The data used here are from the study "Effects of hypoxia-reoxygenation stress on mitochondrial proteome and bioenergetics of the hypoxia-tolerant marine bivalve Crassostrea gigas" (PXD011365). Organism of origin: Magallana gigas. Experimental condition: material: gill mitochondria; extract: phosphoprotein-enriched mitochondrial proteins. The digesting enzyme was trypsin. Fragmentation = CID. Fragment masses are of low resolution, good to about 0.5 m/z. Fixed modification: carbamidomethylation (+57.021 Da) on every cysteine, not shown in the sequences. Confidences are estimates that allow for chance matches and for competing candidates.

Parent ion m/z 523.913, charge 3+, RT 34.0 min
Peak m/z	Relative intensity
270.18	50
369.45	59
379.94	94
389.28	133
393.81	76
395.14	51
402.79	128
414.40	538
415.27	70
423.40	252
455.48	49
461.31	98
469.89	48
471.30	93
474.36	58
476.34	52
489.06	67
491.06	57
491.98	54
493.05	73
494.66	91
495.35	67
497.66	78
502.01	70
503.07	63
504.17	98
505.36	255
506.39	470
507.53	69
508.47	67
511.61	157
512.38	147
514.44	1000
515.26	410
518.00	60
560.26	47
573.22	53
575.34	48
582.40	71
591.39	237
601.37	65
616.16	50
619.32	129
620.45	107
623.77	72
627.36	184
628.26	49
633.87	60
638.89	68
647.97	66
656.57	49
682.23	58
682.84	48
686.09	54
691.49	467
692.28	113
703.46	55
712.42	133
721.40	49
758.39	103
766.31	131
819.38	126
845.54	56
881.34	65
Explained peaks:
ion	m/z
y(3)	389.28
b(7)++	402.79
y(11)+++	461.31
b(8)++	476.34
y(4)	504.17
b(5)	560.26
b(10)++	591.39
y(5)	619.32
y(10)++	627.36
b(11)++	647.97
y(11)++	691.49
b(12)++	712.42
y(6)	766.31
y(7)	881.34
Sequence: STKDKEDFDDIEK
Estimated probability: 99%
Runners-up: none close
Molecular formula: C66H104N16O28
Theoretical neutral mass: 1568.7206 Da
From protein: Integrin alpha second immunoglobulin-like domain-containing protein (A0A8W8M8W7)
Protein positions: 1021-1033
Protein's organism: Magallana gigas
Neutral mass: 1568.717 Da
Residues whose order the peaks leave open: S1-T2, D4-K5